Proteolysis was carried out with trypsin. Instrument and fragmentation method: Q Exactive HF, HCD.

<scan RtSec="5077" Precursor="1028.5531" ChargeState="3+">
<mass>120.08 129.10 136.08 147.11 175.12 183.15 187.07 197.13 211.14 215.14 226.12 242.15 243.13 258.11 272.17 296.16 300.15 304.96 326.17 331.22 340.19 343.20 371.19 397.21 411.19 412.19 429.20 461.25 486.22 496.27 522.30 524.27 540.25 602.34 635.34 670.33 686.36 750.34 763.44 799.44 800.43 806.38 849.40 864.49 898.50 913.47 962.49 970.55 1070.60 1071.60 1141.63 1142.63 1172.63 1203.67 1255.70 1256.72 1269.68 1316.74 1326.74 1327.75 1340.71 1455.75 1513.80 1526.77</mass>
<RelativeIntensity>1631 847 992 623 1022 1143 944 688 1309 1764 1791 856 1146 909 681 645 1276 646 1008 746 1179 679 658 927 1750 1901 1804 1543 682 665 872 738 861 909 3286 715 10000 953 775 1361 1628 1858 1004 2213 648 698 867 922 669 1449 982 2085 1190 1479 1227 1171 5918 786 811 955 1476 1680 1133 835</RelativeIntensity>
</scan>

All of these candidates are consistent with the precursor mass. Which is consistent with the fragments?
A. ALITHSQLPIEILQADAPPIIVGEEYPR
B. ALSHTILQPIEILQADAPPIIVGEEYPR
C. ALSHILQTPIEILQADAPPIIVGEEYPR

C

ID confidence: highly likely
Annotation:
- 136.08: imm Y
- 175.12: y(1)
- 258.11: internal ADA
- 272.17: y(2)
- 340.19: internal PIE
- 343.20: internal LQT
- 522.30: b(5)
- 602.34: b(11)^2
- 635.34: y(11)^2
- 750.34: y(6)
- 763.44: b(7)
- 849.40: y(7)
- 864.49: b(8)
- 962.49: y(8)
- 1172.63: y(10)
- 1203.67: b(11)
- 1269.68: y(11)
- 1316.74: b(12)
- 1340.71: y(12)
- 1455.75: y(13)
- 1526.77: y(14)
Probable second peptide in the scan: EIADLGEALATAVIPQWQK (2+, m/z 1027.05): y(1) 147.11, b(2) 243.13, b(4) 429.20, y(3) 461.25, y(5) 686.36, y(6) 799.44, y(9) 1070.60, y(10) 1141.63